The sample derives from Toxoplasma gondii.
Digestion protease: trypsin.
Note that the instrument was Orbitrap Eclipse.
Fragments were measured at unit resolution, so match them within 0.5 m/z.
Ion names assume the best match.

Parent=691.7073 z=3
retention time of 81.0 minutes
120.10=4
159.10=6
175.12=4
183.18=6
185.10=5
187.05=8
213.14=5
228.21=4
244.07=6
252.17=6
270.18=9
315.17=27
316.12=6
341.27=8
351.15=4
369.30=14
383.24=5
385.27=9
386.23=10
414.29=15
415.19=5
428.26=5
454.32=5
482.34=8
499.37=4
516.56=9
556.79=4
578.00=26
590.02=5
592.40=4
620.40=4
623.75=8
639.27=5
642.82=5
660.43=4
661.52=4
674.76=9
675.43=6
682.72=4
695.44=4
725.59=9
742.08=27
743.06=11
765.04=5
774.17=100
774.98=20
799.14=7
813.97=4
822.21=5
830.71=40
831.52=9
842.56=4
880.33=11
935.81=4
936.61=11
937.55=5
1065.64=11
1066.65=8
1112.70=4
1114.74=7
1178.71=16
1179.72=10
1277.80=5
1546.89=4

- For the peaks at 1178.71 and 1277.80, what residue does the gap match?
  Taking the difference yields 99.09, in agreement with valine (V), residue mass 99.07.

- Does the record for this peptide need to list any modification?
  Yes: oxidation on M14.

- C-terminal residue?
  Residue: arginine (R).

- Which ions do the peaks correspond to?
  175.12 y_1 +R; 385.27 y_3 +PL; 660.43 y_5 +M[Oxidation]K; 936.61 y_7 +FE; 1065.64 y_8 +E; 1178.71 y_9 +L; 590.02 y_9^2+; 1277.80 y_10 +V; 674.76 y_11^2+ +A; 1546.89 y_13 +PT; 774.17 y_13^2+; 516.56 y_13^3+; 830.71 y_14^2+ +L; 880.33 y_15^2+ +V; 187.05 b_2 +AD; 315.17 b_3 +Q; 414.29 b_4 +V; 270.18 y_2-H2O; 765.04 y_13-H2O^2+; 159.10 a_2; 499.37 a_5; 386.23 a_4 or y_6-H2O^2+; 725.59 y_12^2+ or b_7; 120.10 Imm-F; 415.19 b_4 isotope; 937.55 y_7 isotope; 1066.65 y_8 isotope; 1179.72 y_9 isotope

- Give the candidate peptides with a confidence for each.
  ADQVLPTAVLEFEM[Oxidation]KPLR, near certain

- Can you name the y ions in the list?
  y1, y3, y5, y7, y8, y9, y10, y11, y13, y14 and y15.